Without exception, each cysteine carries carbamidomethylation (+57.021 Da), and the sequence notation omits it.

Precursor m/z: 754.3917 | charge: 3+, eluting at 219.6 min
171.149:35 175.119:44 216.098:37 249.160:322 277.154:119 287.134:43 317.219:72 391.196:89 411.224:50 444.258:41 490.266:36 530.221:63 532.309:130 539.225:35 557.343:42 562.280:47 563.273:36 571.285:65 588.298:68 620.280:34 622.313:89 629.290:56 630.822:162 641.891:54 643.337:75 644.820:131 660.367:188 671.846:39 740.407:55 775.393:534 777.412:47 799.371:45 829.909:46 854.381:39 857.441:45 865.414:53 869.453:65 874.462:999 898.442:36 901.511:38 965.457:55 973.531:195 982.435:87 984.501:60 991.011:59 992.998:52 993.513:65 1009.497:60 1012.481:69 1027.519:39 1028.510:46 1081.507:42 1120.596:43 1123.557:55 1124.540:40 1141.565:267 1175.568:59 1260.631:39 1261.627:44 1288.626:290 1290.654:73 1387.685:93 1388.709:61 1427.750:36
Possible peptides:
* LYNVLHEGTNFVVDQSQAVK (confidence 0.99)
Elemental formula: C101H157N27O32 | Precursor mass error: +2.0 ppm | Share of listed intensity explained: 71% | Bonds covered: 14 of 19 | Source protein: Scaffold protein ILK (ILK, Q13418) | Species: Homo sapiens | Measured neutral mass: 2260.153 Da
Matched peaks:
ion	m/z
int TN	216.098
a(2)	249.160
b(2)	277.154
int SQA	287.134
y(3)	317.219
b(3)	391.196
b(4)	490.266
y(5)	532.309
b(10)-H2O++	562.280
b(10)++	571.285
y(6)-NH3	643.337
b(11)++	644.820
y(6)	660.367
b(6)	740.407
y(7)	775.393
y(15)++	829.909
y(8)-NH3	857.441
b(7)	869.453
y(8)	874.462
y(9)	973.531
y(18)-NH3++	984.501
y(18)++	992.998
b(9)-H2O	1009.497
b(9)	1027.519
y(10)	1120.596
b(10)-H2O	1123.557
b(10)-NH3	1124.540
b(10)	1141.565
a(11)	1260.631
a(11) isotope	1261.627
b(11)	1288.626
b(12)	1387.685

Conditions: The biological source of the sample is Homo sapiens. The sample: material: peripheral blood mononuclear cell nuclear extract; treatment: none (nuclear proteome); extract: nuclear extract, FASP digest; method: label-free, SAX fractionation; fraction: SAX pH 8. Peptides were fragmented with HCD.